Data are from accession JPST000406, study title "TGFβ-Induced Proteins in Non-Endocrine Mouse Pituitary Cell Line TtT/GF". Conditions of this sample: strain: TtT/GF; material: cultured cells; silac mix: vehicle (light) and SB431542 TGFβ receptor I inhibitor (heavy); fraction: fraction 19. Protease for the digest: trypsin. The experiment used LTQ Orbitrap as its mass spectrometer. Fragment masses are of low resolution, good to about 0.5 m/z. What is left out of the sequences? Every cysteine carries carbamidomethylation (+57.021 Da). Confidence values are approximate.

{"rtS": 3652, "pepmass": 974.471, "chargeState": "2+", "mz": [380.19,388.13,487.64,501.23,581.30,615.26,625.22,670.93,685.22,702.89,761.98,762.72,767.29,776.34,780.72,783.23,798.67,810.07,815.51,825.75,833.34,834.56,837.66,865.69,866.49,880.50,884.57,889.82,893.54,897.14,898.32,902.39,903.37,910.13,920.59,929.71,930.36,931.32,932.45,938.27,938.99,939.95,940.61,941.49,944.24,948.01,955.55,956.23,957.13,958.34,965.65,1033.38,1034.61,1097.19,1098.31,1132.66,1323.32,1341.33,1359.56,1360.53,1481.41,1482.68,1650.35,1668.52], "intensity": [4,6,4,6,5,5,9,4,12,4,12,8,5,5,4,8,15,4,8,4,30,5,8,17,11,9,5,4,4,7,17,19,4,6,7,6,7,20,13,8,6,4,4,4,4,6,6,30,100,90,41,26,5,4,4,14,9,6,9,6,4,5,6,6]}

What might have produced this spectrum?
CGGPGCGGLVTVAHSAWQK(+6) 99%

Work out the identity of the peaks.
- 625.22: y5
- 685.22: b8-H2O
- 833.34: y7
- 865.69: y17++
- 897.14: b10-H2O
- 898.32: b18++ or b10-NH3
- 965.65: parent-H2O++
- 1033.38: y9
- 1132.66: y10
- 1323.32: b14
- 1359.56: y13
- 1360.53: y13 13C
- 1481.41: b16

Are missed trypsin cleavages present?
The peptide contains none.

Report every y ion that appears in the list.
y5, y7, y9, y10, y13 and y17.

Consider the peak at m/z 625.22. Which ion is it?
Peak at m/z 625.22, assigned y5: the last 5 residues (SAWQK), charge 1+.

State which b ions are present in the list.
b14 and b16.